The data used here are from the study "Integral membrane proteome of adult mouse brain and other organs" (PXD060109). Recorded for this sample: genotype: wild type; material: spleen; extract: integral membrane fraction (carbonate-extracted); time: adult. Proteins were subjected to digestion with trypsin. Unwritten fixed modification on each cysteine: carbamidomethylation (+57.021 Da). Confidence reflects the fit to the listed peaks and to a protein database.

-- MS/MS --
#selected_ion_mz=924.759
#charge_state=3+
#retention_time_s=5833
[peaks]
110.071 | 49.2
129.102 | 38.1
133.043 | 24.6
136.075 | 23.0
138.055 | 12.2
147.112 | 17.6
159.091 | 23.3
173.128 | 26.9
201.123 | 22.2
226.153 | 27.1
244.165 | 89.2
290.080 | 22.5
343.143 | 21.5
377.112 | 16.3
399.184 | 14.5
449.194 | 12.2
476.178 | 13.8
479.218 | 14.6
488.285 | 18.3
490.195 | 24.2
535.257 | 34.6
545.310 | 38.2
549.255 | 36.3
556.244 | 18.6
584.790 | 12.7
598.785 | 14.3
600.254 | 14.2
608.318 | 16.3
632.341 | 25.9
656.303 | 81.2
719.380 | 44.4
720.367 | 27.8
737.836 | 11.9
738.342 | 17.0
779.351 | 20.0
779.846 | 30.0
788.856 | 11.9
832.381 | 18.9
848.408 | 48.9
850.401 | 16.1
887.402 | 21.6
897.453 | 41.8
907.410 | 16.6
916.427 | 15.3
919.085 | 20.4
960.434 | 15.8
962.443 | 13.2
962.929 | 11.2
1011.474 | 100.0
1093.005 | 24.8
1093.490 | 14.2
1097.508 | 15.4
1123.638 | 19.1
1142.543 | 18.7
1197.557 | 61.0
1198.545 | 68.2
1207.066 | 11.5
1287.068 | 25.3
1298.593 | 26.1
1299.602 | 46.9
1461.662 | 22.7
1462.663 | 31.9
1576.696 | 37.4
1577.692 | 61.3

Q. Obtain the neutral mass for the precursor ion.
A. First m/z − 1.00728, then × 3: 2771.255 Da.

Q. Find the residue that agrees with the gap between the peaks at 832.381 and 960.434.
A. Here the gap is 128.053, a match for glutamine (Q) with its residue mass of 128.059.

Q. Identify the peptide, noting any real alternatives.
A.
1) LSCEVKDQHVDYTWYESSGPFPK (confidence 0.99)

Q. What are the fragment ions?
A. {"imm(H)": 110.071, "y1-18": 129.102, "imm(C(cam))": 133.043, "imm(Y)": 136.075, "y1": 147.112, "imm(W)": 159.091, "a2": 173.128, "b2": 201.123, "y2-18": 226.153, "y2": 244.165, "CE internal": 290.080, "b3-18": 343.143, "SCE internal": 377.112, "SCEV internal": 476.178, "y4": 488.285, "b4": 490.195, "y5": 545.310, "b9^2": 549.255, "b10^2": 598.785, "y6": 632.341, "b11^2": 656.303, "y7": 719.380, "b12^2": 737.836, "b12^2 M+1": 738.342, "b13-18^2": 779.351, "b13-17^2": 779.846, "y13^2": 788.856, "b7": 832.381, "y8": 848.408, "precursor-17^3": 919.085, "b8": 960.434, "y16-17^2": 962.443, "b15^2": 962.929, "y9": 1011.474, "b9": 1097.508, "y10": 1197.557, "y11": 1298.593, "y12": 1461.662, "y12 M+1": 1462.663, "y13": 1576.696, "y13 M+1": 1577.692}

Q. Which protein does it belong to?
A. CD48 antigen (Cd48, P18181), residues 149 to 171.

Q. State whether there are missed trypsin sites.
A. 1 in total, after K6.

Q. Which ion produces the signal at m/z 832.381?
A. The peak at m/z 832.381 is b7: the first 7 residues (LSCEVKD), charge 1+.